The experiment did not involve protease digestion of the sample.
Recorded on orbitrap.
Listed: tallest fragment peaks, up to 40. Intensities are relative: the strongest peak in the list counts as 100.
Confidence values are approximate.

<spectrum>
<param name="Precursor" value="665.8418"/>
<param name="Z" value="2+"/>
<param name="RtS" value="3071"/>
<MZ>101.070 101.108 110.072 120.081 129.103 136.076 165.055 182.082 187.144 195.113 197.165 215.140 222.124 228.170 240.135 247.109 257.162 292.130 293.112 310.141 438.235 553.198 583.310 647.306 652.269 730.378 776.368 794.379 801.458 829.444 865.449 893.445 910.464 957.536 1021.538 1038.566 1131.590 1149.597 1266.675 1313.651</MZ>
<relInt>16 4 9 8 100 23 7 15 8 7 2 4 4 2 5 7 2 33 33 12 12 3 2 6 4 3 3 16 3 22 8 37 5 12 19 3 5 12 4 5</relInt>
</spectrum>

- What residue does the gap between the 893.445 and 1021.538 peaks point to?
  The gap amounts to 128.093; the matching residue is lysine (K) at residue mass 128.095.

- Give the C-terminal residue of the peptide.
  Y = tyrosine.

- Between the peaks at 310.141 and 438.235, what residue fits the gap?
  The interval measures 128.094 and matches lysine (K), residue mass 128.095.

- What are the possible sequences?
  KLM(+15.99)EEFVKQY - 99%

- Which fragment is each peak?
  * 893.445 = b7
* 292.130 = y2-H2O
* 293.112 = y2-NH3
* 136.076 = imm Y
* 829.444 = b7-CH4SO
* 1021.538 = b8
* 794.379 = b6
* 101.070 = imm Q
* 182.082 = y1
* 957.536 = b8-CH4SO
* 310.141 = y2
* 438.235 = y3
* 1149.597 = b9
* 120.081 = imm F
* 865.449 = a7
* 647.306 = b5
* 1131.590 = b9-H2O
* 101.108 = a1
* 776.368 = b6-H2O
* 553.198 = internal-M(+15.99)EEF
* 730.378 = b6-CH4SO
* 228.170 = internal-VK
* 583.310 = b5-CH4SO
* 257.162 = internal-KQ

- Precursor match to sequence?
  Compared with the calculated m/z (665.8392), the error amounts to +3.9 ppm.

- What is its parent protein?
  LIM and cysteine-rich domains protein 1 (LMCD1, Q9NZU5), residues 180 to 189.